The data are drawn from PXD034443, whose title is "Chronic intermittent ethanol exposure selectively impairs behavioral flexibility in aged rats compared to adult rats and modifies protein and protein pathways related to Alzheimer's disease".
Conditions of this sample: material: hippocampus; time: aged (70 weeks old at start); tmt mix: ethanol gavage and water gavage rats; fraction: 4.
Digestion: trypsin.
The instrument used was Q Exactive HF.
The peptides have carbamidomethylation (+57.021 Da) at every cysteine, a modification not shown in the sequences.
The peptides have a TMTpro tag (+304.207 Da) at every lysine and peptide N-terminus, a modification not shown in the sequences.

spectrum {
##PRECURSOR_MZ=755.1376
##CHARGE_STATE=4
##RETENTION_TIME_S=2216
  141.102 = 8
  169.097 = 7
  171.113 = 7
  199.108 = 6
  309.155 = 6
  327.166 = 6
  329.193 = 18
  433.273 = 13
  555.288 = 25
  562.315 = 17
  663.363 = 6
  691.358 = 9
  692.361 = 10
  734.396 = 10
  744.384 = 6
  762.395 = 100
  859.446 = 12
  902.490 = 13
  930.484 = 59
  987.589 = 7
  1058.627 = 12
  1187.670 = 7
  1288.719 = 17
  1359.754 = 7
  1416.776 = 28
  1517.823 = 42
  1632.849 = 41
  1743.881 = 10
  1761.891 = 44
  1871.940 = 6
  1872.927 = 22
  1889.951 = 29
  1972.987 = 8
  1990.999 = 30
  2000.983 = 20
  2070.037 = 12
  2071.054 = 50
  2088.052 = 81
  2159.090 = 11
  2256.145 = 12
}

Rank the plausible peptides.
QEEAPAPTQEDTGATEAKPEPGR
ID confidence: confident

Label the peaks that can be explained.
mz,ion
141.10,int AP-CO
169.10,int AP
171.11,int PT-CO
199.11,int PT
309.16,int PTQ-H2O
327.17,int PTQ
329.19,y3
433.27,b1
555.29,y5
562.32,b2
663.36,a3
691.36,b3
734.40,a4
744.38,b4-H2O
762.40,b4
859.45,b5
902.49,a6
930.48,b6
987.59,y6
1058.63,y7
1187.67,y8
1288.72,y9
1359.75,y10
1416.78,y11
1517.82,y12
1632.85,y13
1743.88,y14-H2O
1761.89,y14
1871.94,y15-H2O
1872.93,y15-NH3
1889.95,y15
1972.99,y16-H2O
1991.00,y16
2070.04,y17-H2O
2088.05,y17
2159.09,y18
2256.15,y19

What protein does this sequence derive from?
non-specific serine/threonine protein kinase (Wnk2, A0A0G2KAS8), residues 145 to 167 (shared; other genes: 1).

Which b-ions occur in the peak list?
b1, b2, b3, b4, b5 and b6.

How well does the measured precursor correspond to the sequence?
The m/z should be 755.1381 in theory, so the error is -0.7 ppm.